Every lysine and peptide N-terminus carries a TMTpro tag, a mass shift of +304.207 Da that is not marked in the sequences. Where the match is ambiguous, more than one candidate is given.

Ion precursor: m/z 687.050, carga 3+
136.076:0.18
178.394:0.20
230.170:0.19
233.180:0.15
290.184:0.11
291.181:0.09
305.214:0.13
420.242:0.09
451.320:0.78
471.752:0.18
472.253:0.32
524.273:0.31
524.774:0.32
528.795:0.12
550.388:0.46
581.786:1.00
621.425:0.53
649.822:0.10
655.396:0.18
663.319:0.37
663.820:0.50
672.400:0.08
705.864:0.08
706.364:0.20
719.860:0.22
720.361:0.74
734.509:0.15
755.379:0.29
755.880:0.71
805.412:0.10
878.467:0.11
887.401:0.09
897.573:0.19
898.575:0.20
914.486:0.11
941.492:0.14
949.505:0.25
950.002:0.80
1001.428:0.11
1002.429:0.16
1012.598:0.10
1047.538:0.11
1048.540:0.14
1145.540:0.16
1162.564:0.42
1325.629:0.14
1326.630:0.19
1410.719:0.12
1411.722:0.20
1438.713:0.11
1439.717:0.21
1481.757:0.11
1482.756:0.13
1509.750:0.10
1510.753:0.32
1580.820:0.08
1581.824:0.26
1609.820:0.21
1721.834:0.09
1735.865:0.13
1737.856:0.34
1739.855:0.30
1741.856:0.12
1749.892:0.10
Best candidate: DRLNEDDYLAVK
Reliability: very high
Chemical formula: C78[13C]14H149N19[15N]4O29
Calculated mass: 2058.1243 Da
Cleavages seen: 7 of 11
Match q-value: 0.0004
Protein match: Hsp70 nucleotide exchange factor FES1 (FES1, P38260)
Protein positions: 276-287
Residues the ladder does not order: R2-D6
Identified fragments:
y1 451.320
y2 550.388
y3 621.425
y4 734.509
y5 897.573
y6 1012.598
b1 420.242
b6 1047.538
b6^2 524.273
b7 1162.564
b7^2 581.786
b8 1325.629
b8^2 663.319
b9 1438.713
b9^2 719.860
b10 1509.750
b10^2 755.379
b3-NH3 672.400
b7-NH3 1145.540
a9 1410.719
a10 1481.757
imm(Y) 136.076
whole tag 305.214
b6^2+i 524.774
b8^2+i 663.820
y5+i 898.575
b6+i 1048.540
b8+i 1326.630
a9+i 1411.722
a10+i 1482.756

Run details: Taxonomy: Saccharomyces cerevisiae. Conditions of this sample: strain: W303; material: cells; genotype: wild type; medium: YEPD (yeast extract, peptone, glucose); method: TMT isobaric labelling. Enzyme: trypsin. The peptide ions were fragmented by HCD.